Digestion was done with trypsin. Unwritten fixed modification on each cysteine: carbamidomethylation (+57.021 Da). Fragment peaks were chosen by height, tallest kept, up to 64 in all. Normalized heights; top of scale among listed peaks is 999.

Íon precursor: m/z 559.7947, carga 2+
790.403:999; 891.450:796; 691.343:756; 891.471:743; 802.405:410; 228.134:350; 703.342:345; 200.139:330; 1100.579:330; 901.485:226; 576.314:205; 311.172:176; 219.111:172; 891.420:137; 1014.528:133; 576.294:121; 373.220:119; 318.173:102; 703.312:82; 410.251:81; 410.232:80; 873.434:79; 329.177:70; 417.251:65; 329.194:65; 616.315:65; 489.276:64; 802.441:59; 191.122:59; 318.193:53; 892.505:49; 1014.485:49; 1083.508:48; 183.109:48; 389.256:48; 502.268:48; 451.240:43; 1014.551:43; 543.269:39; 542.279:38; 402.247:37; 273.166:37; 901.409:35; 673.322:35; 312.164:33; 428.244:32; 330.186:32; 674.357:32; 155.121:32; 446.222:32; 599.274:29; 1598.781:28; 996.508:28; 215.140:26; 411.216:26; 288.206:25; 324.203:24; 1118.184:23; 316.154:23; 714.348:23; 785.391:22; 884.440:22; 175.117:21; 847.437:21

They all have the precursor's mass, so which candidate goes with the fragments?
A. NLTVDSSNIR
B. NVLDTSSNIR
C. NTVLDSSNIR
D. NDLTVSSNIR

The answer is A, NLTVDSSNIR. b and y ions matched in the spectrum: 13 for A, 6 for B, 8 for C and 6 for D.

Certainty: firm, 99%
Interpreted peaks: y1 (175.117), a2 (200.139), internal LT (215.140), b2 (228.134), y2 (288.206), b3-18 (311.172), b3 (329.177), y3 (402.247), b4-18 (410.232), b4-17 (411.216), b4 (428.244), y8^2+ (446.222), y4 (489.276), b5 (543.269), y5 (576.314), y6-18 (673.322), y6 (691.343), y7 (790.403), y8-18 (873.434), y8 (891.450)